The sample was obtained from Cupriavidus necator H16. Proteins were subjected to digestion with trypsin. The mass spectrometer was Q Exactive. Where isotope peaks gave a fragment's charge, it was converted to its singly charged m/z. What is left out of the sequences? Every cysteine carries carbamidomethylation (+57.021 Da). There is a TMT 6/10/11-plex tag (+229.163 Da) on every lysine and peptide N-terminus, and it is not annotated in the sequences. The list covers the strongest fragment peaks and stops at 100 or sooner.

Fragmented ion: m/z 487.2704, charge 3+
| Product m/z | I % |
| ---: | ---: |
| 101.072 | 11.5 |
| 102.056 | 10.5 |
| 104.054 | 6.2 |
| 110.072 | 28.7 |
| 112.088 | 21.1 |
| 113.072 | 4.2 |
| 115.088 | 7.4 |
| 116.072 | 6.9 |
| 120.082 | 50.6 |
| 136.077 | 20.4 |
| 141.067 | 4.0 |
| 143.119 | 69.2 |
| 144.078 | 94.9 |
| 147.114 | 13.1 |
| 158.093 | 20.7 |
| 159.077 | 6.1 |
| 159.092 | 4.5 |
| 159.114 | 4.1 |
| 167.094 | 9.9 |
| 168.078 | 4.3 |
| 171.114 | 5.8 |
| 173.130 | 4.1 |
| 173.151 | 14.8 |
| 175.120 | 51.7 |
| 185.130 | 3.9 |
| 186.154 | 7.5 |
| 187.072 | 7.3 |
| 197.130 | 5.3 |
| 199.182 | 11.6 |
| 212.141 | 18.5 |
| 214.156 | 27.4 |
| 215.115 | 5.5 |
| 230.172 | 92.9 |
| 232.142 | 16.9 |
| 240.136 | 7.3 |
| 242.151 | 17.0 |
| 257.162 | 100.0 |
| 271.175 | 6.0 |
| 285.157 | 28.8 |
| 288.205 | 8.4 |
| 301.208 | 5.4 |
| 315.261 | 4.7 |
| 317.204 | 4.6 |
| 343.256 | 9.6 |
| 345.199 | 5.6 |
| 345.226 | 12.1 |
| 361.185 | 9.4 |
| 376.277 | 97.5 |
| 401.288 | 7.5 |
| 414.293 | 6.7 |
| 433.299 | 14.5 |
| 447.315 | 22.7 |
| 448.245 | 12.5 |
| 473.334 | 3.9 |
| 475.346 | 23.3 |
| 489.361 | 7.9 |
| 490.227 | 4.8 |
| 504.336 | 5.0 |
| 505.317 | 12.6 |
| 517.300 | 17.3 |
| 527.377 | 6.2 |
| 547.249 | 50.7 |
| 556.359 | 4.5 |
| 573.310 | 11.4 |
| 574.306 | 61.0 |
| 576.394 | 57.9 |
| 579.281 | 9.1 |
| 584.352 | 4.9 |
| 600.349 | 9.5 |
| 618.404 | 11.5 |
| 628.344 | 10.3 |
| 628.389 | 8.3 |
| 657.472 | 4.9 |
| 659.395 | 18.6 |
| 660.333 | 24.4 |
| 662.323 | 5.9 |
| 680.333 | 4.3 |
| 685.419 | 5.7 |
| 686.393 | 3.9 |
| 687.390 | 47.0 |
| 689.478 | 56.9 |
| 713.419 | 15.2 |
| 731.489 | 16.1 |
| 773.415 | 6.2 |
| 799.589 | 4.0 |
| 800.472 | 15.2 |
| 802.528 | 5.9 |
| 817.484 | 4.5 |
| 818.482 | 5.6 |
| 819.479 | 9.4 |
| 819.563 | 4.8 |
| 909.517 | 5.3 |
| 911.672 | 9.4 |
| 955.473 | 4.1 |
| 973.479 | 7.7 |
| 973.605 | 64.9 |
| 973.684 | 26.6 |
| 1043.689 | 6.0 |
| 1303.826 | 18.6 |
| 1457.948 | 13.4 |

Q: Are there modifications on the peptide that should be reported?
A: None to report.

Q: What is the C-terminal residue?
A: The residue is arginine (R).

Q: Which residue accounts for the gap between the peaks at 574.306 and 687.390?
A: gap=113.084; residue=leucine or isoleucine (L/I); residue mass=113.084

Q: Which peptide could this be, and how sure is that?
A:
  DATGILIGEEGR, confident

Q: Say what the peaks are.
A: imm E at 102.056, imm R-NH3 at 112.088, y_1-NH3 at 158.093, y_1 at 175.120, y_2-NH3 at 215.115, cleaved tag at 230.172, y_2 at 232.142, a_1 at 317.204, b_1 at 345.199, y_3 at 361.185, y_4 at 490.227, y_5 at 547.249, b_4 at 574.306, a_5 at 659.395, y_6 at 660.333, b_5 at 687.390, y_7 at 773.415, b_6 at 800.472

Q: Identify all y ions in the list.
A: y1, y2, y3, y4, y5, y6 and y7.

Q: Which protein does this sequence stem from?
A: Acyl-CoA dehydrogenase, short-chain specific (Probable AidB protein) (aidB, Q0KF35), residues 315 to 326 (not unique: other genes encoding it, 1).

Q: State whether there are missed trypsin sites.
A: Zero.

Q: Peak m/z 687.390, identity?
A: The m/z 687.390 peak is b_5, meaning the first 5 residues (DATGI), charge 1+.